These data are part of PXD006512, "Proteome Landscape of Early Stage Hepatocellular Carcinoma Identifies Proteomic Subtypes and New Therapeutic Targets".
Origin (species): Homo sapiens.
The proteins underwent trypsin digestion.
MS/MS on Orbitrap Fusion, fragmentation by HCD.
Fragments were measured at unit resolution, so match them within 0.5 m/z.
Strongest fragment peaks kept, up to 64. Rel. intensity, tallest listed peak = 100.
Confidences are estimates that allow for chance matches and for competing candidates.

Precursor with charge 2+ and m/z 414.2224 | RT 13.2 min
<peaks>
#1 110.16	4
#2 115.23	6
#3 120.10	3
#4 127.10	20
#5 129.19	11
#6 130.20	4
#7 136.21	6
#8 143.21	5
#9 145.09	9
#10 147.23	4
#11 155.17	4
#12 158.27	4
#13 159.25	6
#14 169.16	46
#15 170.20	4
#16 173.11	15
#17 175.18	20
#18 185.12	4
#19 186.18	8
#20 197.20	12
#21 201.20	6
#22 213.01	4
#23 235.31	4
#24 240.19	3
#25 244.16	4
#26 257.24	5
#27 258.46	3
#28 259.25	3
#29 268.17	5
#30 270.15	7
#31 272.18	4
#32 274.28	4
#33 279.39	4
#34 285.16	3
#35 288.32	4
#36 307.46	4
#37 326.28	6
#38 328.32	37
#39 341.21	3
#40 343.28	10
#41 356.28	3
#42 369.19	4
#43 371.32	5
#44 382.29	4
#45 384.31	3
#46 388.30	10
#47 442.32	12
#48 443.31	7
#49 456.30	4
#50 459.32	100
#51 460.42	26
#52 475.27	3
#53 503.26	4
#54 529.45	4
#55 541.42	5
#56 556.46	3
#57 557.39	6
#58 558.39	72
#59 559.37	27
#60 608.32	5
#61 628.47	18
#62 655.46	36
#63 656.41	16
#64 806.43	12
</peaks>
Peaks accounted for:
y1: 175.18
y2: 274.28
y3: 388.30
y4: 459.32
y5: 558.39
y6: 655.46
y6(2+): 328.32
b2: 173.11
b3: 270.15
b4: 369.19
y2-17: 257.24
y3-17: 371.32
y4-17: 442.32
y5-17: 541.42
b2-18: 155.17
a2: 145.09
a4: 341.21
y4 isotope: 460.42
y5 isotope: 559.37
y6 isotope: 656.41
Candidate: GDPVANVR (confidence 99%)
Theoretical neutral mass: 826.4297 Da
Explained intensity: 59%
Bonds covered: 6 of 7
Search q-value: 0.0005
Source protein: Serine/threonine-protein phosphatase 2A 65 kDa regulatory subunit A alpha isoform (PPP2R1A, P30153)
Protein's organism: Homo sapiens
Peptide ends: one end was not made by the enzyme